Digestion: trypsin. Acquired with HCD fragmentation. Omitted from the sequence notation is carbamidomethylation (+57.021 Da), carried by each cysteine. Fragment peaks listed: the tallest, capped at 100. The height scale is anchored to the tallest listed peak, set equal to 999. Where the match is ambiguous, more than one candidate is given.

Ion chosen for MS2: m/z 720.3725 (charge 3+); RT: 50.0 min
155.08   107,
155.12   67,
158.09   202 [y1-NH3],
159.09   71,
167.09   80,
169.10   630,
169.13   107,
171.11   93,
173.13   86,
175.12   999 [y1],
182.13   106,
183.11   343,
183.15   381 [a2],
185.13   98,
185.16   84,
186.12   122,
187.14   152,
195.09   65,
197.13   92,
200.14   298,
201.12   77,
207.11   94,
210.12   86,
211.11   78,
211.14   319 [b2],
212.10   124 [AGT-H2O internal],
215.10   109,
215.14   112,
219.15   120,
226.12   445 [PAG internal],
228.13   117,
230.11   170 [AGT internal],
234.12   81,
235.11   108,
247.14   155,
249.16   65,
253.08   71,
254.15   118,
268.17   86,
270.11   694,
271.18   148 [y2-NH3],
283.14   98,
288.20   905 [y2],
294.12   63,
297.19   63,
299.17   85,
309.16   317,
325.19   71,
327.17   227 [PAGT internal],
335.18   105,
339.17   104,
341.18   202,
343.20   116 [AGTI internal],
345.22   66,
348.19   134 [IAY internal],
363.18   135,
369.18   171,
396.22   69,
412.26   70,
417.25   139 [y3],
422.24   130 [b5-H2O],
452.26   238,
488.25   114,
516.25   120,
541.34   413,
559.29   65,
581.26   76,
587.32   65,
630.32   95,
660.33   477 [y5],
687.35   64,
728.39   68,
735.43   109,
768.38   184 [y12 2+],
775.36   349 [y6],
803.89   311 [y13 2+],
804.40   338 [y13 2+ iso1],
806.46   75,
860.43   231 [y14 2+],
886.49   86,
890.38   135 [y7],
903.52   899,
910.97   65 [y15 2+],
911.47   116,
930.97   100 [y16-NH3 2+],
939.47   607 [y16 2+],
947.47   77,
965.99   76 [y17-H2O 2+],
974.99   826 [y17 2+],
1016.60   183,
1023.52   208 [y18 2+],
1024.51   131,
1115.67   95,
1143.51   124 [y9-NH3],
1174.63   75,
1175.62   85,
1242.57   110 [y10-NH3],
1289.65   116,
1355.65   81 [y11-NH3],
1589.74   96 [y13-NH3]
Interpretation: LPAGTIAYLVNRDDNEELR, 99%
Elemental formula: C93H151N27O32
Calculated monoisotopic mass: 2158.1018 Da
Error: -2.9 ppm
Intensity explained: 47%
Bonds covered: 13 of 18
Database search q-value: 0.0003
Order not fixed by the main ion series: Y8-R12, N15-E16